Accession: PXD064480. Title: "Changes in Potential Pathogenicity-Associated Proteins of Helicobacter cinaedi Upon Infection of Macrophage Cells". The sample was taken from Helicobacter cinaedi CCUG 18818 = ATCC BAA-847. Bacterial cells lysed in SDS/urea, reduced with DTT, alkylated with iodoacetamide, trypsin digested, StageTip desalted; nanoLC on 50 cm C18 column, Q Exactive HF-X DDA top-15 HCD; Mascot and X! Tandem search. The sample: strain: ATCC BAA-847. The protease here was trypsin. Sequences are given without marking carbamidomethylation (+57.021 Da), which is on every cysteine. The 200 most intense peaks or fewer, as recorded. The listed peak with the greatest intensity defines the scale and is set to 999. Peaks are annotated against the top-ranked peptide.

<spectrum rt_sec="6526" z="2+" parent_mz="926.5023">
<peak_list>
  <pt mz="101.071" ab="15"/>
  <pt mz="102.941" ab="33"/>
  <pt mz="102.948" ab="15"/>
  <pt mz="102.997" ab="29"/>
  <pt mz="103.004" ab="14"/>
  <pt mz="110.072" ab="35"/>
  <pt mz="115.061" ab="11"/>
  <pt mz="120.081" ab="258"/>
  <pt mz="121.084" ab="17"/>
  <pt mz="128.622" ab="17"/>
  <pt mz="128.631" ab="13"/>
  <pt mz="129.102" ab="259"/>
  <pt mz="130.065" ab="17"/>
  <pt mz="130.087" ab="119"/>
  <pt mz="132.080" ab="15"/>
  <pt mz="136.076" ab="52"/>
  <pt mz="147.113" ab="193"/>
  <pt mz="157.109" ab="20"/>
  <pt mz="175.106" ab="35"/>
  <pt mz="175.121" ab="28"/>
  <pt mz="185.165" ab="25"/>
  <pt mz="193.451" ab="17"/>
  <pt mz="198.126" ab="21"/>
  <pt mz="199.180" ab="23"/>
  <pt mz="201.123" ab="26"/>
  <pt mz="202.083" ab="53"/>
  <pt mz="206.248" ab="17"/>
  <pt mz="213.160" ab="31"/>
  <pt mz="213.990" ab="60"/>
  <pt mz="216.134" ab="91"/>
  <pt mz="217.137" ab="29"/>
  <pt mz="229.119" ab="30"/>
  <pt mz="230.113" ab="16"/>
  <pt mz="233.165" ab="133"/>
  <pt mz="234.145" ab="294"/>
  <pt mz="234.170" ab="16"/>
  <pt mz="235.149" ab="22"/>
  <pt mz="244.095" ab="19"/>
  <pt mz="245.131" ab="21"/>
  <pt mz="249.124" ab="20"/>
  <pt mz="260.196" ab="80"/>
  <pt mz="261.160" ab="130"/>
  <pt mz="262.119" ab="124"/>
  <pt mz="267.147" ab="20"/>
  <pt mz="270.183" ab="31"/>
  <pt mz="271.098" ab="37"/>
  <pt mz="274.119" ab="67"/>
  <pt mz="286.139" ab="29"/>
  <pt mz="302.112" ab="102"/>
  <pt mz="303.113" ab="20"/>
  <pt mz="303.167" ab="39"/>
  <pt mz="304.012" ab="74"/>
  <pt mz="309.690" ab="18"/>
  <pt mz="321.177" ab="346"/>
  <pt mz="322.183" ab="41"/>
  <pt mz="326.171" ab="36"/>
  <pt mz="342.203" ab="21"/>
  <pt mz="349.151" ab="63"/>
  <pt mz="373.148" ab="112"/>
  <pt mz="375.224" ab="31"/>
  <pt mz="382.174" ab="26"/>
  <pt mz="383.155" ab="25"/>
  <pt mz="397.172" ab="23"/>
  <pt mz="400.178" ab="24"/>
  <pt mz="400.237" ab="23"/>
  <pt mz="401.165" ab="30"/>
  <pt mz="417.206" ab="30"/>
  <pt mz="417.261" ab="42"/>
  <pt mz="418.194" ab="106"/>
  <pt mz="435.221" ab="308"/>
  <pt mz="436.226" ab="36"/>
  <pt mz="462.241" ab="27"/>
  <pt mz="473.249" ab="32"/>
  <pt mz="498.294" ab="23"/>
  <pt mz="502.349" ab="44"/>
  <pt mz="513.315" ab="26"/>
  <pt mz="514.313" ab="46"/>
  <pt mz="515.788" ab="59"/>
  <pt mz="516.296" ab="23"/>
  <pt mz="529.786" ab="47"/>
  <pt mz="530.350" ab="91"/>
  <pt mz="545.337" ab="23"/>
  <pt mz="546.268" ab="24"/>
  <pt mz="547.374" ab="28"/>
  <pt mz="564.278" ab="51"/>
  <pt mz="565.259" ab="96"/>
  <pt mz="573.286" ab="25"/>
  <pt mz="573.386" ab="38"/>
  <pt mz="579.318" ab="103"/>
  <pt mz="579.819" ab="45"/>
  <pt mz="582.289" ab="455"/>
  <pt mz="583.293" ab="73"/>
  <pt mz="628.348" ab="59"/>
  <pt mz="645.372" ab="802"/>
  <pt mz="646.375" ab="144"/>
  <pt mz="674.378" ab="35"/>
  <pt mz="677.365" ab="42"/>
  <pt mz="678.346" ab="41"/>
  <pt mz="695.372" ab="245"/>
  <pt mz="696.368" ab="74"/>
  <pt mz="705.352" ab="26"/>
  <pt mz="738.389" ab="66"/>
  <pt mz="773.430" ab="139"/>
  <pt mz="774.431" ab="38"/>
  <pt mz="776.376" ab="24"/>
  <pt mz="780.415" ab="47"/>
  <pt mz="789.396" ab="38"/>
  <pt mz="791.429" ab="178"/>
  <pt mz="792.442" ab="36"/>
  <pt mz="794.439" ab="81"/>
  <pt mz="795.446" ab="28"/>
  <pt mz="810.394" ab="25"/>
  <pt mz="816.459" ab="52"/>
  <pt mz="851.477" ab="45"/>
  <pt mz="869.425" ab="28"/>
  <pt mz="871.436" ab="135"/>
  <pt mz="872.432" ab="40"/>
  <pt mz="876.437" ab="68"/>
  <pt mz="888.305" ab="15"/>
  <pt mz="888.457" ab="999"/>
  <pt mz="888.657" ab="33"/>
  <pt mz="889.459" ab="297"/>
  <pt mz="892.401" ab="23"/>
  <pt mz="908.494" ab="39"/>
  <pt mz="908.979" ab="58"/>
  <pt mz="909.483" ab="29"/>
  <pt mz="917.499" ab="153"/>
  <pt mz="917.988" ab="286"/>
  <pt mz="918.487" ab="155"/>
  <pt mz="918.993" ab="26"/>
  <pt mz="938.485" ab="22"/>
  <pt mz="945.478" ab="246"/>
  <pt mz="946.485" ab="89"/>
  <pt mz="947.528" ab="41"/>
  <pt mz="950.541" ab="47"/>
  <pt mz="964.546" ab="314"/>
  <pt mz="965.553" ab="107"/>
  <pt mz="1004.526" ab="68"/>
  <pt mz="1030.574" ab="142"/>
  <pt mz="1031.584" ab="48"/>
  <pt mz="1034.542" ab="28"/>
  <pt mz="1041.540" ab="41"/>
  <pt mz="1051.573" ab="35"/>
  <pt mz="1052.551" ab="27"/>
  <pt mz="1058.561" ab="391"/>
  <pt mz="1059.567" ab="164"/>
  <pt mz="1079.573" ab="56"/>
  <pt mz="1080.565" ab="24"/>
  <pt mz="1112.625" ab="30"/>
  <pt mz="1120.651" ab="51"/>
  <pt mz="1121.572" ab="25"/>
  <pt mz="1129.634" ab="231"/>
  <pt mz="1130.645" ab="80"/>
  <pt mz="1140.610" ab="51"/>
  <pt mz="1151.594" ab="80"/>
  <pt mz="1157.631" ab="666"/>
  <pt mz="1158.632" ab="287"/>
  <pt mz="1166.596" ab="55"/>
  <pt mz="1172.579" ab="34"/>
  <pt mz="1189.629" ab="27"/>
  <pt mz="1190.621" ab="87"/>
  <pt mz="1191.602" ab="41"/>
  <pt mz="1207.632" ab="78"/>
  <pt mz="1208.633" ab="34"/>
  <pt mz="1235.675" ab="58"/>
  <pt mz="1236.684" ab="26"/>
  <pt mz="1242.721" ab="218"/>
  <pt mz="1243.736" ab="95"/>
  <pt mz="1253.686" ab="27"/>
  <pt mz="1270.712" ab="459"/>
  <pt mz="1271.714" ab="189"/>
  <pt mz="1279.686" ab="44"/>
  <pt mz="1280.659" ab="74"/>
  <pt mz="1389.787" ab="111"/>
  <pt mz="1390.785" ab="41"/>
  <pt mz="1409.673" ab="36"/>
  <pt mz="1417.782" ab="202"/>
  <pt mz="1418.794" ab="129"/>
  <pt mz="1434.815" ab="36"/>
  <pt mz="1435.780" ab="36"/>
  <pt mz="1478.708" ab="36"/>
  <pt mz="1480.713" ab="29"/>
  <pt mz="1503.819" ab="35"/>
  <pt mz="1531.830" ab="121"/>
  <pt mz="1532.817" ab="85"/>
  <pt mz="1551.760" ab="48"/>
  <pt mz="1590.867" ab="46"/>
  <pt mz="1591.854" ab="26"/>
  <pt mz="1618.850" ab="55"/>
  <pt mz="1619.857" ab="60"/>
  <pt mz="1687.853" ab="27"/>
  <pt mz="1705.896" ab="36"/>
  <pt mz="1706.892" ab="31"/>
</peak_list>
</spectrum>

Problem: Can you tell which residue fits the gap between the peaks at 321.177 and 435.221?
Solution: The peaks are 114.044 apart, matching asparagine (N) with residue mass 114.043.

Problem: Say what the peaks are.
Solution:
101.071  imm(Q)
120.081  imm(F)
121.084  imm(F) 13C
129.102  y1-H2O
130.087  y1-NH3
147.113  y1
185.165  int IV-CO
201.123  int ID-CO
202.083  int NS
213.160  int IV
216.134  y2-H2O
217.137  y2-H2O 13C
229.119  int ID
233.165  int FI-CO
234.145  y2
234.170  int FI-CO 13C
235.149  y2 13C
244.095  int DQ
261.160  int FI
262.119  int FN
270.183  int GIV
286.139  int N[Deamidated]GI
303.167  y3-H2O
321.177  y3
322.183  y3 13C
342.203  int IID
349.151  int FNS
400.237  b3-NH3
417.206  y4-H2O
417.261  b3
418.194  y4-NH3
435.221  y4
436.226  y4 13C
502.349  a4
513.315  b4-NH3
529.786  b9^2
530.350  b4
564.278  y5-H2O
565.259  y5-NH3
579.318  b10^2
579.819  b10^2 13C
582.289  y5
583.293  y5 13C
628.348  b5-NH3
645.372  b5
646.375  b5 13C
677.365  y6-H2O
678.346  y6-NH3
695.372  y6
773.430  b6
774.431  b6 13C
794.439  y7
795.446  y7 13C
871.436  b7-NH3
872.432  b7-NH3 13C
888.457  b7
889.459  b7 13C
917.499  precursor-H2O^2
917.988  precursor-NH3^2
918.487  precursor-NH3^2 13C
918.993  precursor-NH3^2 13C2
945.478  b8
946.485  b8 13C
947.528  y9-NH3
964.546  y9
965.553  y9 13C
1030.574  a9
1031.584  a9 13C
1041.540  b9-NH3
1058.561  b9
1059.567  b9 13C
1079.573  y10
1129.634  a10
1130.645  a10 13C
1140.610  b10-NH3
1157.631  b10
1158.632  b10 13C
1189.629  y11-H2O
1207.632  y11
1208.633  y11 13C
1242.721  a11
1253.686  b11-NH3
1270.712  b11
1271.714  b11 13C
1389.787  a12
1390.785  a12 13C
1417.782  b12
1418.794  b12 13C
1531.830  b13
1590.867  a14
1618.850  b14
1619.857  b14 13C
1705.896  b15
1706.892  b15 13C

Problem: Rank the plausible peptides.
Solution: RFIIDQN[Deamidated]GIVIFNSSK, 0.99

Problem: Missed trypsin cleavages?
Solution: 1, C-terminal to R1.

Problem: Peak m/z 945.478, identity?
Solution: The peak at m/z 945.478 is b8: the first 8 residues (RFIIDQNG), charge 1+.

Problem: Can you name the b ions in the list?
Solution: b3, b4, b5, b6, b7, b8, b9, b10, b11, b12, b13, b14 and b15.

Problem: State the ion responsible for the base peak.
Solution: The peak at m/z 888.457 comes from b7, that is, the first 7 residues (RFIIDQN), charge 1+.